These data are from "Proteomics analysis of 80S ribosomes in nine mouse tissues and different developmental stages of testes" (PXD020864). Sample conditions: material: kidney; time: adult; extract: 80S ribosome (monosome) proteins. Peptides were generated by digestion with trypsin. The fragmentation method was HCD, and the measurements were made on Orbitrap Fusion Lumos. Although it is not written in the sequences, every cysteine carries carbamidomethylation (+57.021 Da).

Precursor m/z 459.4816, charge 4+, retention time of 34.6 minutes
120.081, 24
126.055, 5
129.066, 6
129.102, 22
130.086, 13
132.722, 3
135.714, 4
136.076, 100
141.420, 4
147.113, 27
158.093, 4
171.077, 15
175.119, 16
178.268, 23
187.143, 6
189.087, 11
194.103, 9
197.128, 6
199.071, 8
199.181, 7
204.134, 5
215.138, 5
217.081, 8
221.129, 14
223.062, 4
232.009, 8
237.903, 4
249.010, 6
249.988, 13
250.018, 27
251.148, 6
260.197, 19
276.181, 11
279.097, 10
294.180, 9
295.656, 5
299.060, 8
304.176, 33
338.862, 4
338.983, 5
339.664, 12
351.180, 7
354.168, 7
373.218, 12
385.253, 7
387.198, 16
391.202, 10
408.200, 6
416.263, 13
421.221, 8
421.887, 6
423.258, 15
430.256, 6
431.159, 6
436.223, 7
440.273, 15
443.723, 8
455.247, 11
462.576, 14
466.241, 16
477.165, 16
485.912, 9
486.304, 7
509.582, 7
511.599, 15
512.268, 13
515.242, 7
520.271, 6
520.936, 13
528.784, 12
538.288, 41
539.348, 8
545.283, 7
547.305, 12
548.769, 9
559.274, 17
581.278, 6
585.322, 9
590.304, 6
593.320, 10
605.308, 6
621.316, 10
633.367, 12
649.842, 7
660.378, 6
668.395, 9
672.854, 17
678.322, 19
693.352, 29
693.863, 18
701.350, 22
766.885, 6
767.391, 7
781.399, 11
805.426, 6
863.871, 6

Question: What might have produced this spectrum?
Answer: NSTFSELFKKEHPDR (99%)

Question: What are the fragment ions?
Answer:
693.352 → y11²⁺
120.081 → immonium F
175.119 → y1
387.198 → y3
511.599 → y12³⁺
462.576 → y11³⁺
528.784 → y8²⁺
455.247 → y7²⁺
781.399 → y6
391.202 → y6²⁺
194.103 → y3²⁺
585.322 → y9²⁺
649.842 → y10²⁺
545.283 → y13³⁺
767.391 → y12²⁺ isotope
766.885 → y12²⁺
520.271 → y8-NH3²⁺
158.093 → y1-NH3